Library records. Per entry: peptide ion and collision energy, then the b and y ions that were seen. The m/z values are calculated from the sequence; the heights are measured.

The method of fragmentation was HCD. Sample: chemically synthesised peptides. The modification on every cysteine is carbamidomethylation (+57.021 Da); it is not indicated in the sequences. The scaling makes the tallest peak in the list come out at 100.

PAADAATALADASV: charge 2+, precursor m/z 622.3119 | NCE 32
118.086: 27.0 = y1
169.097: 16.3 = b2
205.118: 100.0 = y2
240.134: 16.9 = b3
276.155: 4.0 = y3
355.161: 49.0 = b4
426.198: 28.8 = b5
462.219: 4.0 = y5
497.235: 31.3 = b6
575.304: 3.4 = y6
598.283: 24.7 = b7
669.320: 88.9 = b8
782.404: 34.1 = b9
853.441: 9.0 = b10
968.468: 36.4 = b11
1039.505: 2.5 = b12

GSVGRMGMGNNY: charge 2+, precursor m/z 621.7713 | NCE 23
145.061: 8.4 = b2
182.081: 52.3 = y1
296.124: 51.6 = y2
301.151: 7.6 = b4
410.167: 10.2 = y3
457.252: 26.9 = b5
467.188: 21.9 = y4
531.234: 99.2 = b11++
549.745: 41.9 = y10++
588.292: 38.4 = b6
598.229: 8.2 = y5
645.314: 30.3 = b7
655.250: 15.1 = y6
776.354: 93.4 = b8
786.291: 13.6 = y7
833.376: 28.0 = b9
942.392: 10.6 = y8
947.419: 100.0 = b10
999.414: 76.3 = y9
1061.462: 50.9 = b11
1098.482: 10.4 = y10

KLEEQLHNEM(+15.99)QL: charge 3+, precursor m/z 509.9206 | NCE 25
132.102: 19.5 = y1
242.186: 0.9 = b2
260.160: 4.6 = y2
371.229: 0.7 = b3
407.196: 1.1 = y3
439.740: 2.2 = b7++
496.762: 6.6 = b8++
500.271: 0.8 = b4
561.283: 33.2 = b9++
628.330: 2.0 = b5
634.801: 100.0 = b10++
698.830: 86.5 = b11++
700.330: 1.3 = y11++
741.414: 1.8 = b6
878.473: 2.2 = b7
1121.559: 0.6 = b9

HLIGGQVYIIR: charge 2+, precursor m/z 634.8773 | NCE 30
175.119: 5.9 = y1
251.150: 61.3 = b2
288.203: 2.6 = y2
364.234: 9.2 = b3
421.256: 0.9 = b4
434.737: 0.6 = b8++
564.350: 2.2 = y4
705.404: 1.0 = b7
791.477: 1.1 = y6
848.499: 4.2 = y7
905.520: 42.4 = y8
1018.604: 100.0 = y9
1131.688: 22.4 = y10

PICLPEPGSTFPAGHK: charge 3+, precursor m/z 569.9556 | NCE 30
147.113: 28.1 = y1
211.144: 32.2 = b2
255.145: 11.3 = y5++
284.172: 9.2 = y2
371.175: 47.2 = b3
484.259: 87.2 = b4
499.756: 82.4 = y10++
509.283: 100.0 = y5
581.312: 14.8 = b5
612.804: 12.9 = y12++
656.352: 35.8 = y6
669.346: 10.5 = y13++
710.354: 75.8 = b6
757.399: 26.5 = y7
844.431: 19.2 = y8
864.428: 16.4 = b8
901.453: 30.4 = y9
998.505: 47.7 = y10
1052.508: 9.1 = b10

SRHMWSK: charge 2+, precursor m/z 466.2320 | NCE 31
147.113: 93.9 = y1
234.145: 100.0 = y2
244.140: 18.4 = b2
349.663: 25.6 = b5++
381.199: 21.9 = b3
393.179: 28.8 = b6++
512.240: 71.2 = b4
551.265: 15.3 = y4
688.324: 13.8 = y5
698.319: 70.7 = b5
785.351: 40.1 = b6

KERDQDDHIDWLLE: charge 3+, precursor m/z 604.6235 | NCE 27
148.060: 35.6 = y1
261.145: 26.1 = y2
265.140: 0.5 = b4++
512.726: 1.8 = b8++
529.273: 1.0 = b4
569.268: 3.9 = b9++
626.781: 19.1 = b10++
657.331: 0.4 = b5
719.821: 45.2 = b11++
772.358: 1.2 = b6
776.363: 100.0 = b12++
832.905: 32.8 = b13++
887.385: 1.3 = b7
1024.444: 0.5 = b8
1137.528: 0.5 = b9

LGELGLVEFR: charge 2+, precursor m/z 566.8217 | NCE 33
171.113: 33.6 = b2
175.119: 6.7 = y1
300.155: 63.3 = b3
322.187: 19.6 = y2
332.195: 0.6 = y5++
413.239: 5.8 = b4
417.248: 1.3 = y7++
451.230: 16.2 = y3
470.261: 4.3 = b5
550.298: 32.7 = y4
583.345: 1.4 = b6
663.382: 17.7 = y5
720.404: 100.0 = y6
833.488: 36.2 = y7
962.531: 8.8 = y8
1019.552: 28.2 = y9

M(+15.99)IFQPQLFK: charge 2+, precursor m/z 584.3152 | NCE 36
147.113: 17.9 = y1
261.127: 27.4 = b2
294.181: 24.9 = y2
316.692: 1.2 = y5++
407.265: 23.8 = y3
408.195: 23.6 = b3
535.324: 6.2 = y4
536.254: 3.5 = b4
632.377: 100.0 = y5
760.435: 4.5 = y6
874.449: 0.4 = b7
907.504: 22.7 = y7
1020.588: 2.8 = y8

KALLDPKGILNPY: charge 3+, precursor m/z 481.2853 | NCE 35
182.081: 5.8 = y1
200.139: 3.7 = b2
279.134: 100.0 = y2
313.223: 5.6 = b3
383.745: 0.4 = b7++
393.177: 1.0 = y3
412.255: 1.5 = b8++
426.307: 10.2 = b4
451.261: 0.8 = y8++
468.797: 7.0 = b9++
525.340: 8.6 = b10++
541.334: 37.0 = b5
582.361: 8.4 = b11++
630.887: 0.7 = b12++
638.387: 0.9 = b6
676.366: 0.3 = y6
766.482: 1.4 = b7
823.504: 1.3 = b8
936.588: 2.0 = b9
1049.672: 1.1 = b10

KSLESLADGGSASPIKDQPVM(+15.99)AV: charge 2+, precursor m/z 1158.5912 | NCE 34
118.086: 9.6 = y1
336.159: 54.0 = y3
458.261: 35.0 = b4
532.280: 95.9 = y5
545.293: 26.4 = b5
658.377: 35.4 = b6
660.339: 20.2 = y6
729.414: 36.3 = b7
828.926: 21.7 = b17++
844.441: 100.0 = b8
892.955: 54.2 = b18++
903.460: 41.7 = y8
941.481: 34.1 = b19++
958.484: 13.2 = b10
1113.597: 53.2 = y10
1116.553: 23.4 = b12
1203.585: 43.8 = b13
1413.722: 17.8 = b15